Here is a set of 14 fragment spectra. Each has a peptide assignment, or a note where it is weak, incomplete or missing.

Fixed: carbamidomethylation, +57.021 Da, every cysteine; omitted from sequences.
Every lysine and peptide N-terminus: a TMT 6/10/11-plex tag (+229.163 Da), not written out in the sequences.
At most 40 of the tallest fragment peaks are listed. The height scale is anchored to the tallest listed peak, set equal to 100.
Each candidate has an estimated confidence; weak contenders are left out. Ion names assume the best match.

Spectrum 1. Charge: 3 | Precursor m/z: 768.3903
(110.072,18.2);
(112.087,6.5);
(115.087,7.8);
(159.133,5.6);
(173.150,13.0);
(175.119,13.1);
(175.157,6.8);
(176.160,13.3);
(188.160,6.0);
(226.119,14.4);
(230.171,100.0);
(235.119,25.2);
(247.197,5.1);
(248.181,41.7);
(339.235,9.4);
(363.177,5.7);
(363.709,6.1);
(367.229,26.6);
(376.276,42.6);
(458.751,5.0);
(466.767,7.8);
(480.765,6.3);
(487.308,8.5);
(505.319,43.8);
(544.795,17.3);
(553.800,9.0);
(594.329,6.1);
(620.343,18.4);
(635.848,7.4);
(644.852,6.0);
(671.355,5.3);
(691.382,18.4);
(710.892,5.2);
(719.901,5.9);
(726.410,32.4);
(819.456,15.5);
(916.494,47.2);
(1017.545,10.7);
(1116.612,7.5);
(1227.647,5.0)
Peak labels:
- 376.276: y1
- 505.319: y2
- 620.343: y3
- 691.382: y4
- 916.494: y6
- 458.751: y6²⁺
- 1017.545: y7
- 1116.612: y8
- 487.308: y2-H2O
- 1227.647: y9-NH3
- 726.410: b5-H3PO4
- 363.709: b5-H3PO4²⁺
- 480.765: b7-H3PO4²⁺
- 544.795: b8-H3PO4²⁺
- 594.329: b9-H3PO4²⁺
- 644.852: b10-H3PO4²⁺
- 226.119: int. PQ
- 235.119: int. PH
- 363.177: int. PHQ
- 110.072: imm H
- 112.087: imm R-NH3
- 230.171: tag ion
Putative peptide: ERAAS[+79.9663]PHQVTPQADEK at M+1
Conf.: almost certain, 99%

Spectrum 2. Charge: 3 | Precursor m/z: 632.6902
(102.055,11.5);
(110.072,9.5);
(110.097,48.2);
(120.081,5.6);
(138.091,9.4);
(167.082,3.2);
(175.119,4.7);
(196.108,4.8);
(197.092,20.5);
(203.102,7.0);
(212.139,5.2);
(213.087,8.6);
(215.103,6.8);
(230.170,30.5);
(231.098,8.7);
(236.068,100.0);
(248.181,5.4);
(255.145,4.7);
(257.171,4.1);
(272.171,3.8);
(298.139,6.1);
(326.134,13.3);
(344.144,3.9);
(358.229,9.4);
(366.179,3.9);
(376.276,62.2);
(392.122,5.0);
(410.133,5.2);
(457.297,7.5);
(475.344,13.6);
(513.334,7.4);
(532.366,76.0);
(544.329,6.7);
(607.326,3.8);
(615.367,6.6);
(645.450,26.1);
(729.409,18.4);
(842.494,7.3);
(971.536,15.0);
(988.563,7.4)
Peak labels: none
Putative peptide: unknown

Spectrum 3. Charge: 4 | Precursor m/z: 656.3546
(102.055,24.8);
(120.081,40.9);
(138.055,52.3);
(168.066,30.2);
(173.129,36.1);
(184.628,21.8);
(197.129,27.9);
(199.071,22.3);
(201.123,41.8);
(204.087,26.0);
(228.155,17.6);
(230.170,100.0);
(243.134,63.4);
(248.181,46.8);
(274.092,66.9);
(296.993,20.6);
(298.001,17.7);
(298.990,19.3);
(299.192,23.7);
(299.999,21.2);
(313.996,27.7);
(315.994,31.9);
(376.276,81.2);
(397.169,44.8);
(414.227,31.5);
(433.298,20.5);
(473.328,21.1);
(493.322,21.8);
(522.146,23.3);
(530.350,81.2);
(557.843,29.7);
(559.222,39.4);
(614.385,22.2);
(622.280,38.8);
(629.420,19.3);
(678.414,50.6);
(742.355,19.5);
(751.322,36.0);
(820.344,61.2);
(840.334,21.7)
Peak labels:
- 376.276: y1
- 433.298: y2
- 530.350: y3
- 629.420: y4
- 493.322: y7²⁺
- 557.843: y8²⁺
- 614.385: y9²⁺
- 678.414: y11²⁺
- 397.169: b1
- 622.280: b3
- 751.322: b4
- 820.344: b5-H2O
- 102.055: imm E
- 230.170: tag ion
Putative peptide: S[+79.9663]PQESLSDLGAIESLRVPGK at M+1
Conf.: almost certain, 99%

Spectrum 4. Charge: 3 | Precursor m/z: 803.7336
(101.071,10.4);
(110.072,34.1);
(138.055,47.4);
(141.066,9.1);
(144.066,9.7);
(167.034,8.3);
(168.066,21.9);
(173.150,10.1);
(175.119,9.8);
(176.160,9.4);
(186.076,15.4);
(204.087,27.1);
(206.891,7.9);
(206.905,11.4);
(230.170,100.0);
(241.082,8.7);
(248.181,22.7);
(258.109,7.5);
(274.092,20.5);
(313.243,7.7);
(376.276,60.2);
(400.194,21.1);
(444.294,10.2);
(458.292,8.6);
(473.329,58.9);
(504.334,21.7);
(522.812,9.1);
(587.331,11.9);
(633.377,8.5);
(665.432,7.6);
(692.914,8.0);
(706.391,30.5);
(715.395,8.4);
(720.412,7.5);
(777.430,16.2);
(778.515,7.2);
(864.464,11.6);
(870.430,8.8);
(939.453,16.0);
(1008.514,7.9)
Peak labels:
- 376.276: y1
- 504.334: y2
- 633.377: y3
- 720.412: y4
- 777.430: y5
- 864.464: y6
- 1008.514: y8
- 665.432: b4-H3PO4
- 778.515: b5-H3PO4
- 458.292: b6-H3PO4²⁺
- 522.812: b7-H3PO4²⁺
- 587.331: b8-H3PO4²⁺
- 101.071: imm Q
- 110.072: imm H
- 230.170: tag ion
Putative peptide: PRLS[+79.9663]LHEEEGSSGSEQK at M+1
Conf.: almost certain, 99%

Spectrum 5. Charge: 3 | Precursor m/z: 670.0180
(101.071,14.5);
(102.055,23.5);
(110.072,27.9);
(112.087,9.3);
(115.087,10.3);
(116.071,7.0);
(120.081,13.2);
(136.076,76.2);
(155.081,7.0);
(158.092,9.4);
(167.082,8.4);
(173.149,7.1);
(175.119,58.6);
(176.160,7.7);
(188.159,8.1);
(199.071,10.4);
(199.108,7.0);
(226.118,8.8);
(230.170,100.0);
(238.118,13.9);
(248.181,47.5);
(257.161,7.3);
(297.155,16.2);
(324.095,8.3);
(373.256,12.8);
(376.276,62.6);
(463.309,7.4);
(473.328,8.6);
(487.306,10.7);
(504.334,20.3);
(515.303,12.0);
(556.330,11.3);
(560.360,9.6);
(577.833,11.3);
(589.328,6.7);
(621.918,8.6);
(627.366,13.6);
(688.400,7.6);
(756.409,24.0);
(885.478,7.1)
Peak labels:
- 175.119: y1
- 373.256: y3
- 589.328: y5
- 688.400: y6
- 556.330: b4
- 627.366: b5
- 756.409: b6
- 158.092: y1-NH3
- 257.161: y2-NH3
- 885.478: y8-H3PO4
- 577.833: y10-H3PO4²⁺
- 101.071: imm Q
- 102.055: imm E
- 112.087: imm R-NH3
- 230.170: tag ion
Putative peptide: PGTAAELRQS[+79.9663]VSEVVR
Conf.: almost certain, 98%

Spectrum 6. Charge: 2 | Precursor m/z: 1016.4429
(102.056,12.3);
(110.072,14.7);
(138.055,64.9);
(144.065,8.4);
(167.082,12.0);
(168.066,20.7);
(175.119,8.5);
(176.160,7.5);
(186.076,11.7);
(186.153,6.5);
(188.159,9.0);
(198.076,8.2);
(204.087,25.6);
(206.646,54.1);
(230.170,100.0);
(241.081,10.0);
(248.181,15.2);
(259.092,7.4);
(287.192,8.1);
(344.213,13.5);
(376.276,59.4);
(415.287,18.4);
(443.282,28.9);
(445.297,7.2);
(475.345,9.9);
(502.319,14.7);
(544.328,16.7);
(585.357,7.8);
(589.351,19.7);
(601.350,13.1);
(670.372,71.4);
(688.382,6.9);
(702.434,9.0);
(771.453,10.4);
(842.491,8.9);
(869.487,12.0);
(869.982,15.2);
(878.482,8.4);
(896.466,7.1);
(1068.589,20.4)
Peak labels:
- 376.276: y1
- 287.192: b1
- 344.213: b2
- 443.282: b3
- 544.328: b4
- 601.350: b5
- 445.297: y2-H3PO4
- 502.319: y3-H3PO4
- 589.351: y4-H3PO4
- 702.434: y5-H3PO4
- 670.372: b6-H3PO4
- 896.466: b8-H3PO4
- 415.287: a3
- 102.056: imm E
- 230.170: tag ion
Putative peptide: GGVTGS[+79.9663]PEAS[+79.9663]ISGS[+79.9663]K
Conf.: almost certain, 98%

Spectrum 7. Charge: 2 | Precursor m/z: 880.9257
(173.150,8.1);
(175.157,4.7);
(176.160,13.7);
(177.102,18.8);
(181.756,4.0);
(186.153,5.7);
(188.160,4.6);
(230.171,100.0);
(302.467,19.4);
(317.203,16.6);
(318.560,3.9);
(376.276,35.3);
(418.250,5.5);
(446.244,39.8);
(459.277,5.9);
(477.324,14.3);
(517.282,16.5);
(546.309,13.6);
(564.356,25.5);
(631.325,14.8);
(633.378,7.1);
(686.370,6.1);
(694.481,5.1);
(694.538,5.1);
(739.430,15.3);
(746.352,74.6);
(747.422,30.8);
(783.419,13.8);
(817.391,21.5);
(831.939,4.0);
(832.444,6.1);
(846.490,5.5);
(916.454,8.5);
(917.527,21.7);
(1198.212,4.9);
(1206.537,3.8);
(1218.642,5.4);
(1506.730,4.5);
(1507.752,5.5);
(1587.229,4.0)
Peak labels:
- 376.276: y1
- 477.324: y2
- 564.356: y3
- 317.203: b1
- 446.244: b2
- 517.282: b3
- 631.325: b4
- 746.352: b5
- 817.391: b6
- 916.454: b7
- 633.378: y4-H3PO4
- 747.422: y5-H3PO4
- 846.490: y6-H3PO4
- 917.527: y7-H3PO4
- 418.250: a2
- 831.939: prec-H3PO4²⁺
- 230.171: tag ion
- 832.444: prec-H3PO4²⁺ isotope
Putative peptide: SEANDAVNS[+79.9663]STK
Conf.: highly likely, 95%

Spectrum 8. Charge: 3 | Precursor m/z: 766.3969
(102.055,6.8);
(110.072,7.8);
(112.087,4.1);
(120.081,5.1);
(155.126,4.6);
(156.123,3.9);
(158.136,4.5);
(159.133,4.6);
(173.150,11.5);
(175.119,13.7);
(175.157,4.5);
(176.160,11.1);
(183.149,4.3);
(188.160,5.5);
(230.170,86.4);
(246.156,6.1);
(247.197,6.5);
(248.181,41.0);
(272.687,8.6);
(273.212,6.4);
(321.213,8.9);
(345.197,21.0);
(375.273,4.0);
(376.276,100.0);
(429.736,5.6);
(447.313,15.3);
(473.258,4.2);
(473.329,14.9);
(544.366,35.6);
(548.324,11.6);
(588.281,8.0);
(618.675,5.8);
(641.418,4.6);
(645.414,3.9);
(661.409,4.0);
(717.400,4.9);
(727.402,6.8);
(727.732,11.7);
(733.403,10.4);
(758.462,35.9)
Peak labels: none
Putative peptide: unassigned

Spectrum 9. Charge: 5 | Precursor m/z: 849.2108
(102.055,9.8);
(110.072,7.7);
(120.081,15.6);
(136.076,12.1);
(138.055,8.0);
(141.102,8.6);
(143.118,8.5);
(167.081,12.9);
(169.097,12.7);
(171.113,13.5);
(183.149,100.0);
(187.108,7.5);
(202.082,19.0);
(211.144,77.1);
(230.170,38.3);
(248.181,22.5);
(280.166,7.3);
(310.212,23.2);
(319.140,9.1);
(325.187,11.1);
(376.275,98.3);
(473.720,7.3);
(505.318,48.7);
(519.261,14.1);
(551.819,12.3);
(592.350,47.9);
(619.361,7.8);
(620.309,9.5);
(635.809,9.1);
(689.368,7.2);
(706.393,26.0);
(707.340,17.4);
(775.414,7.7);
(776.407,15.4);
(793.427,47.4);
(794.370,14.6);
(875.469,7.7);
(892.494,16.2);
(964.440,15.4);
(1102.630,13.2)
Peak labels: none
Putative peptide: unidentified

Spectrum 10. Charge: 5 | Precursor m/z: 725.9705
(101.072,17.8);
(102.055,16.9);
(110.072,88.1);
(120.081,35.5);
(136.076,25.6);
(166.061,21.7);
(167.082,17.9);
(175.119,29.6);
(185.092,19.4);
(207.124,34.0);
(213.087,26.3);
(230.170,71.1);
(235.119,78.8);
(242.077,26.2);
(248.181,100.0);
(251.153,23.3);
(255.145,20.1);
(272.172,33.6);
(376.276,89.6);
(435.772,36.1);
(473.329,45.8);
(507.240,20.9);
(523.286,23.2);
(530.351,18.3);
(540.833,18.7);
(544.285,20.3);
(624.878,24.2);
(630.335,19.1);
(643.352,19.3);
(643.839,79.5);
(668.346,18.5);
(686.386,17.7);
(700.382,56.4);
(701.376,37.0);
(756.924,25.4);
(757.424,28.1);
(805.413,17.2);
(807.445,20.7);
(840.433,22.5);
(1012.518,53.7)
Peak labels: none
Putative peptide: unidentified

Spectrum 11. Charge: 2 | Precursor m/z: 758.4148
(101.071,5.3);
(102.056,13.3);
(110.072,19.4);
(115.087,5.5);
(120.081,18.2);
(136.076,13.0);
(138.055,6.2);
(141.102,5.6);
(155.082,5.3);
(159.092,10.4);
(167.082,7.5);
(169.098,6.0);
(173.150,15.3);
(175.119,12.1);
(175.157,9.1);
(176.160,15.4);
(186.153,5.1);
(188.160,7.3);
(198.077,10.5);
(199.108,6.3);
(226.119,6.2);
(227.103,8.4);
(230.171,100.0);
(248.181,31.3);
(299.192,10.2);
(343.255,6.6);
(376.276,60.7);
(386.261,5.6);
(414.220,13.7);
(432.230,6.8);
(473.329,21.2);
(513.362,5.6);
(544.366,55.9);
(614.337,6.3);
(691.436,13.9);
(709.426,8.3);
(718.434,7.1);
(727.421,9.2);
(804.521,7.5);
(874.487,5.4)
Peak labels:
- 376.276: y1
- 544.366: y3
- 691.436: y4
- 804.521: y5
- 414.220: b2-H3PO4
- 614.337: b4-H3PO4
- 727.421: b5-H3PO4
- 874.487: b6-H3PO4
- 709.426: prec-H3PO4²⁺
- 120.081: imm F
- 230.171: tag ion
Putative peptide: S[+79.9663]DTVLFPAK
Conf.: more likely than not, 65%
Alternatives: SDT[+79.9663]VLFPAK [less likely, 30%]

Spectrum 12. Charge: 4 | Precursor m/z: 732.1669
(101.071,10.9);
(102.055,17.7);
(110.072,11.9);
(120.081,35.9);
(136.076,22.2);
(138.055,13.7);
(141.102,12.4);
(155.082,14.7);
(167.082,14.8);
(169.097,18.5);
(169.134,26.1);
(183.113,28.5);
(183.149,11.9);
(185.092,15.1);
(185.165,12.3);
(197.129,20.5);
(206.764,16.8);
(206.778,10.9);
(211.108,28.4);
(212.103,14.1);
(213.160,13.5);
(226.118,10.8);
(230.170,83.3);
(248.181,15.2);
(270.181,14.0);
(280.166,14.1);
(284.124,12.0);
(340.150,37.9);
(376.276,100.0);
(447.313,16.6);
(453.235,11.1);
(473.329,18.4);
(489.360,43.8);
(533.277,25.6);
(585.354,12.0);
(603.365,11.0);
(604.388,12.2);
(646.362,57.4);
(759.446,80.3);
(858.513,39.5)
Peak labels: none
Putative peptide: no peptide assigned

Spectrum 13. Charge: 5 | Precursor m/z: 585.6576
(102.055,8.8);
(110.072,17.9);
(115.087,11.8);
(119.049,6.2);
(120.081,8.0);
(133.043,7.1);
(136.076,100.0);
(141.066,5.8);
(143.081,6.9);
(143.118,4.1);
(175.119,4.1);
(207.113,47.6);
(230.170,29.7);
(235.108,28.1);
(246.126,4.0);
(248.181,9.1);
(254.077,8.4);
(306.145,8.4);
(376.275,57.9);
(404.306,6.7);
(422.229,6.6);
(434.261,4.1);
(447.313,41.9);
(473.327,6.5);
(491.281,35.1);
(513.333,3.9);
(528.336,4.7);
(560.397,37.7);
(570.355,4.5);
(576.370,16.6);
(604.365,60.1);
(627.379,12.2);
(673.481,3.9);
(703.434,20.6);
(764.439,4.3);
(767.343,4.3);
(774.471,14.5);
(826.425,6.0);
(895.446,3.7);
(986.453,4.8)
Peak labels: none
Putative peptide: none found

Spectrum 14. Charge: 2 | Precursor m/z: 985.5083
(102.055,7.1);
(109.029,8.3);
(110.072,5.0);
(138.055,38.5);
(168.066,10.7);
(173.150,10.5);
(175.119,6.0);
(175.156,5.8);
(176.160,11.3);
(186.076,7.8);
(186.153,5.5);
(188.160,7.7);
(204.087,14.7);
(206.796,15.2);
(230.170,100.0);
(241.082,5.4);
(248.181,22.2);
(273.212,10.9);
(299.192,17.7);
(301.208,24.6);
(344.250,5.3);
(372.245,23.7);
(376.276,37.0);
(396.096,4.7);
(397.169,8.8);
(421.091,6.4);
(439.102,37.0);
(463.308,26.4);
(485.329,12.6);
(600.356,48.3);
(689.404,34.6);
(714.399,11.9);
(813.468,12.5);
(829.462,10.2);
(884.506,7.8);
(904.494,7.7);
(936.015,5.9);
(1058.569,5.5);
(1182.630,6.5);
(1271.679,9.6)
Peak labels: none
Putative peptide: not identified

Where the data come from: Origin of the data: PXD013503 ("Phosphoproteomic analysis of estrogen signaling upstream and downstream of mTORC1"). Species: Homo sapiens. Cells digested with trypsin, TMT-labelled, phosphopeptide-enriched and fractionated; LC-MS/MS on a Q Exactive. MS instrument: Q Exactive.